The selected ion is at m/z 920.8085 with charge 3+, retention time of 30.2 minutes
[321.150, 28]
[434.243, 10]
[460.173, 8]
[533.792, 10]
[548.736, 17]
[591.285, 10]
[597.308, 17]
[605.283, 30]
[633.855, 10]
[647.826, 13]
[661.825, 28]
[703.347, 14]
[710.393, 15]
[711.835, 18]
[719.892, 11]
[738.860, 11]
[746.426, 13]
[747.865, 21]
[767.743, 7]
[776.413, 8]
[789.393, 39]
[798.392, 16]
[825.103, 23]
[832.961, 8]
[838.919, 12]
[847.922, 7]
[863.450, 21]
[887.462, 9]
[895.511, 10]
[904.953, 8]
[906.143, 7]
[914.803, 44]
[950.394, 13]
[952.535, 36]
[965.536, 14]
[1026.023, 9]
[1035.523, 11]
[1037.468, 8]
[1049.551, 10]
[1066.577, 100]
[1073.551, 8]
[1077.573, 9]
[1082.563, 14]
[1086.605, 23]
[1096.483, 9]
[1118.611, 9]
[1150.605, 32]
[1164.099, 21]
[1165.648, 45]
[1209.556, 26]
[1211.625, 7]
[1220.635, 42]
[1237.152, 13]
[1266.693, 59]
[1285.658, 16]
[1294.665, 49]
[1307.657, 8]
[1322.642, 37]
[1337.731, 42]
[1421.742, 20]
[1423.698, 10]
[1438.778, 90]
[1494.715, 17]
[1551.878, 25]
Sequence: TADGDEGGKHQLITATVNGGKLYIC[Propionamide]K 90%
Precursor error: +4.5 ppm; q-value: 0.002; Precursor neutral mass: 2759.404 Da
Ion assignments:
mz,ion
434.243,y3
597.308,y4
710.393,y5
895.511,y7
952.535,y8
1066.577,y9
533.792,y9++
1165.648,y10
1266.693,y11
633.855,y11++
1337.731,y12
1438.778,y13
719.892,y13++
1551.878,y14
965.536,y17++
1086.605,y20++
1237.152,y23++
825.103,y23+++
1294.665,y24++
863.450,y24+++
460.173,b5
1096.483,b11
548.736,b11++
1209.556,b12
605.283,b12++
1322.642,b13
661.825,b13++
1423.698,b14
1494.715,b15
747.865,b15++
798.392,b16++
847.922,b17++
904.953,b18++
1026.023,b21++
1082.563,b22++
1164.099,b23++
1220.635,b24++
1307.657,b25++
1049.551,y9-NH3
1421.742,y13-NH3
1285.658,y24-H2O++
950.394,b10-H2O
703.347,b14-H2O++
738.860,b15-H2O++
789.393,b16-H2O++
838.919,b17-H2O++
1073.551,b22-H2O++
1211.625,b24-H2O++
914.803,prec-H2O+++

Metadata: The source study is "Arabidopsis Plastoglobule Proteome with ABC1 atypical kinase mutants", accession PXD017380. The sample was sourced from Arabidopsis thaliana. Experimental condition: strain: Col-0; time: 2.5 weeks growth; medium: soil, 16 hour photoperiod. Proteins were subjected to digestion with trypsin. What were the spectra measured on? Q Exactive.